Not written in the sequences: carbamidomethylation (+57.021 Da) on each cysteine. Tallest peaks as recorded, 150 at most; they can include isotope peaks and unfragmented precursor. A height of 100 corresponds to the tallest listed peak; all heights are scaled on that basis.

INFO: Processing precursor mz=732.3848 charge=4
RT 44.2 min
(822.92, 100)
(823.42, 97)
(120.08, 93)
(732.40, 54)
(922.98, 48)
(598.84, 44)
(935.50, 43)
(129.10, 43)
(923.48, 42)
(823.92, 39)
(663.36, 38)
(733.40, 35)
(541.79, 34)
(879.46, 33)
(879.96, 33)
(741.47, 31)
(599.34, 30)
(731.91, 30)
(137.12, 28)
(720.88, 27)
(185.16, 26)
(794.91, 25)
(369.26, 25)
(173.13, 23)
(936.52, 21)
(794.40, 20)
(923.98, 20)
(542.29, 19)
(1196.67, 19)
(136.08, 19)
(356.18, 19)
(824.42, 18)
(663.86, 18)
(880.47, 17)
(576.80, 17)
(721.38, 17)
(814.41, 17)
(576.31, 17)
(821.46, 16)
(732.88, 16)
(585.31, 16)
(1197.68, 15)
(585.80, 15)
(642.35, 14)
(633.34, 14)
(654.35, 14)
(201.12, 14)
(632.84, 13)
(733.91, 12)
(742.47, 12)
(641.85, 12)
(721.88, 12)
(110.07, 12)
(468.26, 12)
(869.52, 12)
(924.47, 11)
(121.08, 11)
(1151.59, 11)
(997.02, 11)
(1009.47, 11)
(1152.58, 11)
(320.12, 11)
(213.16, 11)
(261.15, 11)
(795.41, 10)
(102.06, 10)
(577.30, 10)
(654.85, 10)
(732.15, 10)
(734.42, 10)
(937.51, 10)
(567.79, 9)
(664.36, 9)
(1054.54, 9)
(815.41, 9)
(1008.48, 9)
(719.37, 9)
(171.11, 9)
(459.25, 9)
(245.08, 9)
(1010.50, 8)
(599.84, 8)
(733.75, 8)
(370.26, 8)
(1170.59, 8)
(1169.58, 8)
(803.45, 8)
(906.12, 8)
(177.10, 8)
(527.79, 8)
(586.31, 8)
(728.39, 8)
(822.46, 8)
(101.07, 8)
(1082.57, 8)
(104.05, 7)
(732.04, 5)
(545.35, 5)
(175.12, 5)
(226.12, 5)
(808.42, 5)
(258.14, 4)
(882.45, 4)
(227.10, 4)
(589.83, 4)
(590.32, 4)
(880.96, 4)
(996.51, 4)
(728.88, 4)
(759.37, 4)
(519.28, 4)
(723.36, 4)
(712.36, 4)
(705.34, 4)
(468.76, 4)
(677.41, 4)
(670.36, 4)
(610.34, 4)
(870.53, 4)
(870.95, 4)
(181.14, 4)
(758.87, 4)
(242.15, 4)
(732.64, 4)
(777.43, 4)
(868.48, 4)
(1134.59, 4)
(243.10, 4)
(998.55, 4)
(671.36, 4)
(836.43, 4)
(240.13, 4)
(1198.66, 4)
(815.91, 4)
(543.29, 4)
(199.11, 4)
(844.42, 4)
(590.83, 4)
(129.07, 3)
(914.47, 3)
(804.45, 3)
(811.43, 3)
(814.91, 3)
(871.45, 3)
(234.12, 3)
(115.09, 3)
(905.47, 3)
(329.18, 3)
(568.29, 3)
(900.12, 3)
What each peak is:
- 261.15: y2
- 545.35: y4
- 741.47: y6
- 869.52: y7
- 1196.67: y10
- 598.84: y10^2
- 663.36: y11^2
- 720.88: y12^2
- 794.40: y13^2
- 822.92: y14^2
- 879.46: y15^2
- 922.98: y16^2
- 996.51: y17^2
- 213.16: b2
- 369.26: b3
- 677.41: b7
- 734.42: b8
- 821.46: b9
- 935.50: b10
- 468.26: b10^2
- 1082.57: b11
- 541.79: b11^2
- 585.31: b12^2
- 641.85: b13^2
- 670.36: b14^2
- 129.10: y1-H2O
- 589.83: y10-H2O^2
- 590.32: y10-NH3^2
- 654.35: y11-H2O^2
- 712.36: y12-NH3^2
- 814.41: y14-NH3^2
- 870.95: y15-NH3^2
- 803.45: b9-H2O
- 459.25: b10-H2O^2
- 1151.59: b12-H2O
- 576.31: b12-H2O^2
- 632.84: b13-H2O^2
- 633.34: b13-NH3^2
- 185.16: a2
- 171.11: int. LG
- 173.13: int. SL-CO
- 199.11: int. PT
- 201.12: int. SL
- 226.12: int. QP
- 227.10: int. EP
- 240.13: int. SLG-H2O
- 245.08: int. DE
- 258.14: int. SLG
- 320.12: int. GFD
- 101.07: imm. Q
- 102.06: imm. E
- 120.08: imm. F
- 121.08: imm. F isotope
- 370.26: b3 isotope
- 468.76: b10^2 isotope
- 542.29: b11^2 isotope
- 585.80: b12^2 isotope
- 586.31: b12^2 2nd isotope
- 590.83: y10-NH3^2 isotope
- 599.34: y10^2 isotope
- 599.84: y10^2 2nd isotope
- 642.35: b13^2 isotope
- 654.85: y11-H2O^2 isotope
- 663.86: y11^2 isotope
- 721.38: y12^2 isotope
- 721.88: y12^2 2nd isotope
- 742.47: y6 isotope
- 794.91: y13^2 isotope
- 795.41: y13^2 2nd isotope
- 804.45: b9-H2O isotope
- 814.91: y14-NH3^2 isotope
- 822.46: b9 isotope
- 823.42: y14^2 isotope
- 823.92: y14^2 2nd isotope
- 824.42: y14^2 3rd isotope
- 870.53: y7 isotope
- 871.45: y15-NH3^2 isotope
- 879.96: y15^2 isotope
- 923.48: y16^2 isotope
- 923.98: y16^2 2nd isotope
- 924.47: y16^2 3rd isotope
- 936.52: b10 isotope
- 1197.68: y10 isotope
Candidate: VLRPPGGGSNFSLGFDEPTEQPVRKNK (99%)
Modifications: none
Elemental formula: C129H204N38O40
Precursor mass error: +0.1 ppm
Precursor neutral mass: 2925.510 Da
Order not fixed by the main ion series: V1-L2, P4-G7, P18-E20, P22-V23, R24-K25, N26-K27

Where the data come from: The origin of the sample is Homo sapiens. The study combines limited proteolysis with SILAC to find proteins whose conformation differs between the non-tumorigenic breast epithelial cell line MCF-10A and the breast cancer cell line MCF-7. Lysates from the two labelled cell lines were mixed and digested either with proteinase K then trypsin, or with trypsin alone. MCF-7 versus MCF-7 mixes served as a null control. The sample: material: cell lysate; method: SILAC, Q Exactive; silac pair: MCF-10A vs MCF-7. Proteolytic enzyme: trypsin. Precursors were fragmented using HCD.